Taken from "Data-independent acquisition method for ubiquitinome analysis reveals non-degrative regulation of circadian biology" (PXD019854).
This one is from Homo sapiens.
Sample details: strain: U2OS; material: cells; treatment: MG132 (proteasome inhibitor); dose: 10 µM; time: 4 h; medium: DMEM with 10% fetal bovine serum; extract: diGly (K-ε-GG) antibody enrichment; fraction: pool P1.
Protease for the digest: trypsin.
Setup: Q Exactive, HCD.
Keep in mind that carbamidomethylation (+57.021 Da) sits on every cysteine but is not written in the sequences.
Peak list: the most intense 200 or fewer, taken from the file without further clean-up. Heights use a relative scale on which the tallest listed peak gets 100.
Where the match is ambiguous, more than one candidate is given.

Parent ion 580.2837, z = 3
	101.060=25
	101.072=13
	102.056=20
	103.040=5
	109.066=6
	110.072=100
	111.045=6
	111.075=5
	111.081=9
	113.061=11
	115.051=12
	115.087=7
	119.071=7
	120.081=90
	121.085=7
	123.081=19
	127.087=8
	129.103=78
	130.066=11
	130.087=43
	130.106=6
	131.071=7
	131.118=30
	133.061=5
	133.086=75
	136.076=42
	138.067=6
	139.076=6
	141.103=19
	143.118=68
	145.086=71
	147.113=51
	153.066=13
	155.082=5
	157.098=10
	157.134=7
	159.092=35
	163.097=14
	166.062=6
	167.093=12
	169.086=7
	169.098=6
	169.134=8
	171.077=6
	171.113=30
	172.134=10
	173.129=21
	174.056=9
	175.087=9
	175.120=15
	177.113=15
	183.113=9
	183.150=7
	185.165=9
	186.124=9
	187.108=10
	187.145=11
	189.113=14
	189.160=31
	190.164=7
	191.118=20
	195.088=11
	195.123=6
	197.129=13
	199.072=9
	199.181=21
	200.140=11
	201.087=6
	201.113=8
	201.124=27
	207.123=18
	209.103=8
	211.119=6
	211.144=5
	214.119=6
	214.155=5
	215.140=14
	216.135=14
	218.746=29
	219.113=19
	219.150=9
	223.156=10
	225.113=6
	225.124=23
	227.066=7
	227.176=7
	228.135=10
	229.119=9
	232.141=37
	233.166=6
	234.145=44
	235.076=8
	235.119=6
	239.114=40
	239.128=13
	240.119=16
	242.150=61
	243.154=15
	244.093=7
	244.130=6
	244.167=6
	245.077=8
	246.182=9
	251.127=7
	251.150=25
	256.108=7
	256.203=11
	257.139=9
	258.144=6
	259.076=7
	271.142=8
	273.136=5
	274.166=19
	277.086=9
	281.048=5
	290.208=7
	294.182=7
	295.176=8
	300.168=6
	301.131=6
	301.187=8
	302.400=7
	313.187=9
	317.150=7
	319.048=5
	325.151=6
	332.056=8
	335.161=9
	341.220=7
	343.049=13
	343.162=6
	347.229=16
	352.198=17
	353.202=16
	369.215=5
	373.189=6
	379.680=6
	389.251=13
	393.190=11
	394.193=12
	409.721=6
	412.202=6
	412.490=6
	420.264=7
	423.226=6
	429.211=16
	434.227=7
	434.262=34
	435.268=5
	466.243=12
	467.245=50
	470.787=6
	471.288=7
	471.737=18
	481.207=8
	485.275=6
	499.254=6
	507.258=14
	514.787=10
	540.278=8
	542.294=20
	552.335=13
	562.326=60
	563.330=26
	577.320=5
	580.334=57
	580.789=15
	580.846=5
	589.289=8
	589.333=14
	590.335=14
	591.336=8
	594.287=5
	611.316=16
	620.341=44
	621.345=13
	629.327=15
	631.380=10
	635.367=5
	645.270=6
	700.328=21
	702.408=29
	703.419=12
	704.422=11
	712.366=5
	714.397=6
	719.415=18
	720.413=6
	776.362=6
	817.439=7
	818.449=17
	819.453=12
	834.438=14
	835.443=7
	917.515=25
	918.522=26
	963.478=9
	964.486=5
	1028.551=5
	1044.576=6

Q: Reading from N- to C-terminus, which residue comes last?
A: Lysine, K.

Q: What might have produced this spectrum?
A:
1) K[GG]GELSM[Oxidation]EDVWSLSK [99%]

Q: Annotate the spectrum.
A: 102.056 Imm-E; 129.103 y1-H2O; 130.087 y1-NH3; 130.106 y1-H2O 13C; 147.113 y1; 159.092 Imm-W; 216.135 y2-H2O; 234.145 y2; 300.168 b2; 347.229 y3; 379.680 b6-H2O 2+; 429.211 b3; 434.262 y4; 435.268 y4 13C; 542.294 b4; 611.316 b5-H2O; 620.341 y5; 621.345 y5 13C; 629.327 b5; 712.366 b6-CH4SO; 719.415 y6; 720.413 y6 13C; 776.362 b6; 834.438 y7; 835.443 y7 13C; 963.478 y8; 964.486 y8 13C

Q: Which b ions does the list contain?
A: b2, b3, b4, b5 and b6.

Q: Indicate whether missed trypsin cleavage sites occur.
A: No.

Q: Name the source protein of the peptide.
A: ATP-binding cassette sub-family C member 5 (ABCC5, O15440), residues 125 to 138.

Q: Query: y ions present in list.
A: y1, y2, y3, y4, y5, y6, y7 and y8.